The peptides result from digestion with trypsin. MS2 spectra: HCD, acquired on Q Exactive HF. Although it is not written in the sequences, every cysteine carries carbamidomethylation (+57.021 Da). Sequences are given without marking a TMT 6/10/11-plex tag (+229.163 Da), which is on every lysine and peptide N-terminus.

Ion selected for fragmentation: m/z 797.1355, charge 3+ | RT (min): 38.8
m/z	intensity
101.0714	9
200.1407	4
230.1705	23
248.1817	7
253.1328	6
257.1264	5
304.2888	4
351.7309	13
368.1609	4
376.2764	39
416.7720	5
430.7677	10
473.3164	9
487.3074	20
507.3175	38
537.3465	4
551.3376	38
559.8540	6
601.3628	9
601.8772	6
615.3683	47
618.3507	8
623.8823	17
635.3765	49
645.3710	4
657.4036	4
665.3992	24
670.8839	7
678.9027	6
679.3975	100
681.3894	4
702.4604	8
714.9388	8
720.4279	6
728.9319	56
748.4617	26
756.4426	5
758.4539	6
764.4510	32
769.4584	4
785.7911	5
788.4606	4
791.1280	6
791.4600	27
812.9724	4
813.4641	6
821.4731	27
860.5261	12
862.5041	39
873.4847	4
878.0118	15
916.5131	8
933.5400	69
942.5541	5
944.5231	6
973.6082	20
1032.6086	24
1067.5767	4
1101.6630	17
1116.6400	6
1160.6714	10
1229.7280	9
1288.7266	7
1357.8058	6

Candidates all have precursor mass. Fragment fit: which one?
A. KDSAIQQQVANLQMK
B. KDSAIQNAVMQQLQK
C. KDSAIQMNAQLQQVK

Candidate A. b and y ions matched: 24 for A, 10 for B and 10 for C.

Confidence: very high
Peak identities:
376.2764: y(1)
507.3175: y(2)
635.3765: y(3)
748.4617: y(4)
862.5041: y(5)
933.5400: y(6)
1032.6086: y(7)
1160.6714: y(8)
1288.7266: y(9)
702.4604: b(2)
351.7309: b(2)(2+)
860.5261: b(4)
430.7677: b(4)(2+)
973.6082: b(5)
487.3074: b(5)(2+)
1101.6630: b(6)
551.3376: b(6)(2+)
1229.7280: b(7)
615.3683: b(7)(2+)
679.3975: b(8)(2+)
728.9319: b(9)(2+)
764.4510: b(10)(2+)
821.4731: b(11)(2+)
878.0118: b(12)(2+)
618.3507: y(3)-NH3
916.5131: y(6)-NH3
670.8839: b(8)-NH3(2+)
791.1280: prec-H2O(3+)
791.4600: prec-NH3(3+)
257.1264: internal QQ
101.0714: immonium Q
230.1705: cleaved tag